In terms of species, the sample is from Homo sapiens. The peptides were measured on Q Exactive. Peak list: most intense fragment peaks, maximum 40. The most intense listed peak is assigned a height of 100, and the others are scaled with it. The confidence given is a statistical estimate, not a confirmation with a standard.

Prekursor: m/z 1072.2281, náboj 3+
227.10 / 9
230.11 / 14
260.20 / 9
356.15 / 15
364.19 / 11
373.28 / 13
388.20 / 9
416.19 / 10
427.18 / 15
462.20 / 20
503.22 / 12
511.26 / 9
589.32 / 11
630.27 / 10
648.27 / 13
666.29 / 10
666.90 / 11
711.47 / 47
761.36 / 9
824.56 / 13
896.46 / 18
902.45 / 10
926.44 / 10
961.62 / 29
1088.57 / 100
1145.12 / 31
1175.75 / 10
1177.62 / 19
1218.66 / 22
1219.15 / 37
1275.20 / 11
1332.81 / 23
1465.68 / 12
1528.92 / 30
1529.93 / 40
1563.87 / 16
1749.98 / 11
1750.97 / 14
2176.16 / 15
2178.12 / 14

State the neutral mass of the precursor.
3213.662 Da. Working: subtract the proton mass 1.00728 from the m/z, then multiply by 3.

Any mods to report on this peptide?
Yep: carbamidomethylation on C15.

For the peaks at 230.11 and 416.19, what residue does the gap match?
A residue mass of 186.08, that of tryptophan (W), matches the observed gap of 186.08.

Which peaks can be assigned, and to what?
227.10: int(PE), 230.11: b3+, 260.20: y2+, 356.15: int(PEE), 364.19: int(SYI), 373.28: y3+, 388.20: a4+, 416.19: b4+, 427.18: int(PEEA), 503.22: b5+, 511.26: int(SYIF), 648.27: b6-H2O+, 666.29: b6+, 711.47: y7+, 761.36: b7-H2O+, 824.56: y8+, 926.44: b8+, 961.62: y9+, 1088.57: y19++, 1145.12: y20++, 1175.75: y11+, 1218.66: y21++, 1219.15: y21++ 13C, 1275.20: y22++, 1465.68: b13+, 1563.87: y14+, 1749.98: y15+, 1750.97: y15+ 13C, 2176.16: y19+

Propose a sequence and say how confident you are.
{"SAAWSYIFLPEEAWC[Carbamidomethyl]DLTIHLPAAVLLK": 0.99}